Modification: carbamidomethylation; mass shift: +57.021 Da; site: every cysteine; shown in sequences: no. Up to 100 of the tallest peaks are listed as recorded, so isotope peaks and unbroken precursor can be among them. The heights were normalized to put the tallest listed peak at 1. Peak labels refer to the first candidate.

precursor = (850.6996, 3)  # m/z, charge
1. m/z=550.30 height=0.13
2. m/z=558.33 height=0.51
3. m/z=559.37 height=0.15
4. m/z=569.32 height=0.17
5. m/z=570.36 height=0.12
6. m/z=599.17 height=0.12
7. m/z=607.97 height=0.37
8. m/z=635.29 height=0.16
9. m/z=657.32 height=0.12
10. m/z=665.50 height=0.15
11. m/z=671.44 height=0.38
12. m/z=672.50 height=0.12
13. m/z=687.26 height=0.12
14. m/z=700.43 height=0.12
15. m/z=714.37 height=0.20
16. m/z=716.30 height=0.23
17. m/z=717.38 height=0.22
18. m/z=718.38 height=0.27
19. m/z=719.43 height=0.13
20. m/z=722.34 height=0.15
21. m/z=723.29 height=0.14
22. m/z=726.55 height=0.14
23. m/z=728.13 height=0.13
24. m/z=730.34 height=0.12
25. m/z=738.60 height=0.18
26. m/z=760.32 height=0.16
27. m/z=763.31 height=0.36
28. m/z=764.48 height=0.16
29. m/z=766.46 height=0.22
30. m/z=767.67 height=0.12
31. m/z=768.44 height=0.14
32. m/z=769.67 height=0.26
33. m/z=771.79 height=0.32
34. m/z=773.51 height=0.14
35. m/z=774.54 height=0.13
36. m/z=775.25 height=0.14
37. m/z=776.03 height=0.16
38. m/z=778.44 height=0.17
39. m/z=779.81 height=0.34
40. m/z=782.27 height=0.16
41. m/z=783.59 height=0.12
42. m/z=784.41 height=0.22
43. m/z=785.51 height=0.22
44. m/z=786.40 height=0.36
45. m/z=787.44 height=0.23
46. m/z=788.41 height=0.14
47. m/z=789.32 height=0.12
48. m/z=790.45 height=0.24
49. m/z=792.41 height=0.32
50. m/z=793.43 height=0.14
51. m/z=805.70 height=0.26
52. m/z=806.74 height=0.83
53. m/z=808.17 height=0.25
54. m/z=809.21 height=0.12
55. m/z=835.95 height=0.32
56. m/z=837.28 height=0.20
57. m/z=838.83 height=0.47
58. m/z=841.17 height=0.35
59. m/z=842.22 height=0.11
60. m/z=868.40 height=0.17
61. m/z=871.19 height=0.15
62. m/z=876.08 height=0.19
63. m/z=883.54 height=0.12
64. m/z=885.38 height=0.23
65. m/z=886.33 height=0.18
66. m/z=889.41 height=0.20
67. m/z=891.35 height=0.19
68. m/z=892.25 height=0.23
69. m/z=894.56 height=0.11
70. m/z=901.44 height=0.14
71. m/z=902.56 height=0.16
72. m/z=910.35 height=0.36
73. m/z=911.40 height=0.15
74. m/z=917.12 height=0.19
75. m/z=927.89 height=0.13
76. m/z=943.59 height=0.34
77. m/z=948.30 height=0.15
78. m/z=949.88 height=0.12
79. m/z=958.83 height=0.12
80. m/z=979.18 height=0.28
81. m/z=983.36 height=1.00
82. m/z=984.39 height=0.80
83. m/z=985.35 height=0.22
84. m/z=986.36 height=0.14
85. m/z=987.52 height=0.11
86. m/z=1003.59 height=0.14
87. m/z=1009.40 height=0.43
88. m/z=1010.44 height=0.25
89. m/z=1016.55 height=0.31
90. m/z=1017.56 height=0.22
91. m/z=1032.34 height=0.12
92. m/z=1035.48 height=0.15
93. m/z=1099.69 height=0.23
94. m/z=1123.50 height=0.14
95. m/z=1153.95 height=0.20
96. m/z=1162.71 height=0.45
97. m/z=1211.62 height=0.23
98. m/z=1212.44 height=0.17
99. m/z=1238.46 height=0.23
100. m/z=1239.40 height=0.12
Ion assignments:
558.33 y5
671.44 y6 +L
786.40 y7 +D
901.44 y8 +D
1016.55 y9 +D
714.37 y12++ +DDT(ph)
771.79 y13++ +N
894.56 y15++ +FV
1211.62 y21++
763.31 b7
910.35 b8 +F
1009.40 b9 +V
1123.50 b10 +N
1238.46 b11 +D
607.97 y11-H3PO4++
1162.71 y21-H3PO4++
891.35 b16-H3PO4++
559.37 y5 isotope
672.50 y6 isotope
764.48 b7 isotope
787.44 y7 isotope
911.40 b8 isotope
1010.44 b9 isotope
1017.56 y9 isotope
1239.40 b11 isotope
Peptide candidates:
* KGGEFDEFVNDDT(ph)DDDLPVSKK - very strong, 99%
Modifications: phosphorylation on T13; Formula: C106H161N26O45P; Monoisotopic mass: 2549.0847 Da; Explained intensity: 29%; Backbone bonds with an ion: 11 of 21; Source protein: RNA polymerase-associated protein CTR9 homolog (Ctr9, Q62018); Order taken from the database: G2-E7, D12-T13, P18-K22

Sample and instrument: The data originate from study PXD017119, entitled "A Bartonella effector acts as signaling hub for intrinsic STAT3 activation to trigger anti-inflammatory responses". The sample was taken from Mus musculus. Conditions of this sample: strain: JAWS II; extract: TiO2 phosphopeptide enrichment. Source instrument: LTQ Orbitrap Elite. Fragment masses are of low resolution, good to about 0.5 m/z.